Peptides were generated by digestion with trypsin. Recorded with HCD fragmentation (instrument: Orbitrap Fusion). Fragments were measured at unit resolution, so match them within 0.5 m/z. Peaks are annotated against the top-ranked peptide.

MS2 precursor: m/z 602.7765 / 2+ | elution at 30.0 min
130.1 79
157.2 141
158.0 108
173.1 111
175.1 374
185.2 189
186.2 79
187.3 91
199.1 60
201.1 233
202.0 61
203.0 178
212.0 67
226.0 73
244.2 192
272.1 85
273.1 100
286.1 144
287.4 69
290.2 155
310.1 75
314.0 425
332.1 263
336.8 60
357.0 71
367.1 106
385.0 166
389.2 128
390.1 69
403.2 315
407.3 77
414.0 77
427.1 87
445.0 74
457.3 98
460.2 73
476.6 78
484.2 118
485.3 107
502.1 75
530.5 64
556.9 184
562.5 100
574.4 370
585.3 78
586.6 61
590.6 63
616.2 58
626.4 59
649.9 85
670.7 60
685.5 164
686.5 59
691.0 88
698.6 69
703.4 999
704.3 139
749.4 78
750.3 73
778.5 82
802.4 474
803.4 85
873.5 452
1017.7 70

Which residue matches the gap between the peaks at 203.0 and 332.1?
The peaks are 129.1 apart, matching glutamate (E) with residue mass 129.0.

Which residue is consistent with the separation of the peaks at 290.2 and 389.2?
The gap is 99.0, which matches valine (V), residue mass 99.1.

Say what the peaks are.
703.4 = y6+, 802.4 = y7+, 873.5 = y8+, 314.0 = b3-H2O+, 175.1 = y1+ or a2+, 574.4 = y5+, 403.2 = b4+, 332.1 = b3+, 203.0 = b2+, 290.2 = y2+, 157.2 = y1-H2O+, 704.3 = y6+ iso1, 389.2 = y3+, 484.2 = b5-H2O+, 273.1 = y2-NH3+, 272.1 = y2-H2O+, 803.4 = y7+ iso1, 460.2 = y4+

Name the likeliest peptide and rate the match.
1. DSEAVENAVDR, probability 99%

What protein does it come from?
MBL fold metallo-hydrolase (BK022_09665, A0A1S1PA35), residues 524 to 534; the same sequence is also encoded elsewhere (other genes: 1).

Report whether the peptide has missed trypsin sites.
No site was missed.

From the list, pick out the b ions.
b2, b3 and b4.